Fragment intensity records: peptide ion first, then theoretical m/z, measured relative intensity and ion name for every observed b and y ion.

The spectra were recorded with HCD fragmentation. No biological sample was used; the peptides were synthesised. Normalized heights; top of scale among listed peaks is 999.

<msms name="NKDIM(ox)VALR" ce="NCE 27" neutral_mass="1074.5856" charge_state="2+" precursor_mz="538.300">
<mz>175.119 243.145 288.203 358.172 359.184 359.240 359.718 417.231 458.309 471.256 481.279 605.344 618.292 717.360 718.428 788.397 833.455 901.481 961.550</mz>
<abundance>85 212 46 216 27 92 6 5 100 100 346 227 23 24 330 25 999 31 6</abundance>
<ion>"y1" "b2" "y2" "b3" "b6++" "y3" "y6++" "y7++" "y4" "b4" "y8++" "y5" "b5" "b6" "y6" "b7" "y7" "b8" "y8"</ion>
</msms>

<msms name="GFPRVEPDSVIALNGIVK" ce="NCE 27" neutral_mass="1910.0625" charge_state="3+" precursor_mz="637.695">
<mz>147.113 205.097 246.181 414.271 416.287 493.241 530.330 542.775 599.317 634.835 643.414 686.362 714.451 776.910 827.535 853.994 898.442 926.603 985.474 1084.542</mz>
<abundance>87 54 68 171 53 150 194 262 123 69 554 154 999 45 736 164 86 44 326 531</abundance>
<ion>"y1" "b2" "y2" "y8++" "y4" "b9++" "y5" "b10++" "b11++" "b12++" "y6" "b6" "y7" "b15++" "y8" "y16++" "b8" "y9" "b9" "b10"</ion>
</msms>

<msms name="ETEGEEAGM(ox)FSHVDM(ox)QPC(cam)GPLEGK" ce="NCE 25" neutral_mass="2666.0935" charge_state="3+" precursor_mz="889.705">
<mz>204.134 231.098 429.213 546.204 600.335 742.337 785.853 857.419 859.387 932.905 961.416 996.934 1061.456 1125.977 1154.488 1219.009 1247.539</mz>
<abundance>62 65 176 37 54 49 131 357 273 43 999 856 835 117 712 308 52</abundance>
<ion>"y2" "b2" "y8++" "b5" "y6" "y13++" "y14++" "y8" "y15++" "y16++" "y17++" "y18++" "y19++" "y20++" "y21++" "y22++" "y11"</ion>
</msms>

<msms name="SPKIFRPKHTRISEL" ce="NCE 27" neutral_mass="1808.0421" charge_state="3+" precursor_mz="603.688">
<mz>132.102 157.097 185.092 313.187 426.271 692.396 748.938 812.986 855.468 861.512</mz>
<abundance>120 237 262 195 146 701 999 967 131 130</abundance>
<ion>"y1" "b3++" "b2" "b3" "b4" "y11++" "y12++" "y13++" "y7" "y14++"</ion>
</msms>

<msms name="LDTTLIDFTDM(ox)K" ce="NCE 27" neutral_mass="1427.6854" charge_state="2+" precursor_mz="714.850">
<mz>147.113 229.118 294.148 330.166 409.175 431.214 499.747 510.223 544.298 550.271 600.794 657.291 657.382 772.318 885.402 919.477 998.486 1099.534 1135.552 1200.582 1315.609</mz>
<abundance>36 358 219 148 131 219 20 168 280 14 52 265 35 808 999 9 410 214 3 153 77</abundance>
<ion>"y1" "b2" "y2" "b3" "y3" "b4" "y8++" "y4" "b5" "y9++" "y10++" "y5" "b6" "y6" "y7" "b8" "y8" "y9" "b10" "y10" "y11"</ion>
</msms>

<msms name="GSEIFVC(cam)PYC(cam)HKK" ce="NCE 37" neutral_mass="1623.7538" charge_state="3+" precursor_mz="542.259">
<mz>145.061 147.113 274.103 275.208 368.184 387.187 412.267 416.710 496.726 546.260 572.297 619.794 676.336 735.361 832.413 992.444 1091.512 1238.581</mz>
<abundance>210 87 189 83 22 23 171 190 455 58 183 135 35 123 999 394 143 50</abundance>
<ion>"b2" "y1" "b3" "y2" "y5++" "b4" "y3" "y6++" "y7++" "y8++" "y4" "y9++" "y10++" "y5" "y6" "y7" "y8" "y9"</ion>
</msms>

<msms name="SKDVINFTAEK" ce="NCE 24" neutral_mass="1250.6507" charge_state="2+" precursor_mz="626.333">
<mz>147.113 216.134 276.155 331.161 347.193 430.230 448.240 453.240 543.314 553.280 582.817 595.309 657.357 709.352 804.425 822.436 905.473 921.504 976.510 1036.531 1105.552</mz>
<abundance>119 676 68 284 83 298 90 4 175 6 162 111 33 374 35 506 28 266 34 999 76</abundance>
<ion>"y1" "b2" "y2" "b3" "y3" "b4" "y4" "b8++" "b5" "b10++" "y10++" "y5" "b6" "y6" "b7" "y7" "b8" "y8" "b9" "y9" "b10"</ion>
</msms>

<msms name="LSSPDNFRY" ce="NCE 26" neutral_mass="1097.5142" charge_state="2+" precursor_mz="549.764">
<mz>182.081 201.123 288.155 338.182 406.190 449.706 459.227 485.251 493.222 599.294 714.321 811.373 898.405 917.448 985.437</mz>
<abundance>385 384 27 39 881 960 10 61 23 175 183 999 782 69 457</abundance>
<ion>"y1" "b2" "b3" "y2" "y6++" "y7++" "b8++" "y3" "y8++" "y4" "y5" "y6" "y7" "b8" "y8"</ion>
</msms>

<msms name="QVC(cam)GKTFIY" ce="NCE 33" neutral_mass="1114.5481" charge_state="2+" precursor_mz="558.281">
<mz>182.081 228.134 295.165 442.234 467.744 573.281 671.376 674.329 728.398 821.397 888.428 934.482 987.497</mz>
<abundance>999 169 211 23 45 39 36 35 133 118 252 28 27</abundance>
<ion>"y1" "b2" "y2" "y3" "b8++" "b5" "y5" "b6" "y6" "b7" "y7" "b8" "y8"</ion>
</msms>

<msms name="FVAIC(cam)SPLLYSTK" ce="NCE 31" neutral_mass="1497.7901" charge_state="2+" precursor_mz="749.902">
<mz>147.113 247.144 318.181 335.193 431.265 498.256 534.773 591.296 591.315 611.340 724.424 821.477 908.509 1068.539 1164.612 1181.623 1252.661 1351.729</mz>
<abundance>46 993 999 176 70 316 12 16 16 180 20 518 462 616 8 175 292 9</abundance>
<ion>"y1" "b2" "b3" "y3" "b4" "y4" "y9++" "b5" "y10++" "y5" "y6" "y7" "y8" "y9" "b10" "y10" "y11" "y12"</ion>
</msms>

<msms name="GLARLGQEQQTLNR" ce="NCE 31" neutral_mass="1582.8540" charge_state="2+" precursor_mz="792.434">
<mz>171.113 175.119 242.150 289.162 398.251 402.246 503.294 511.335 541.291 568.357 591.815 631.352 671.863 696.415 707.381 759.411 763.924 825.458 888.453 953.516 1016.512 1073.533 1081.575 1182.623 1186.617 1295.707 1409.750</mz>
<abundance>237 882 99 213 433 99 302 79 70 106 104 112 79 226 199 759 65 673 257 339 185 999 338 202 820 228 418</abundance>
<ion>"b2" "y1" "b3" "y2" "b4" "y3" "y4" "b5" "b10++" "b6" "b11++" "y5" "y11++" "b7" "y12++" "y6" "y13++" "b8" "y7" "b9" "y8" "y9" "b10" "b11" "y10" "b12" "b13"</ion>
</msms>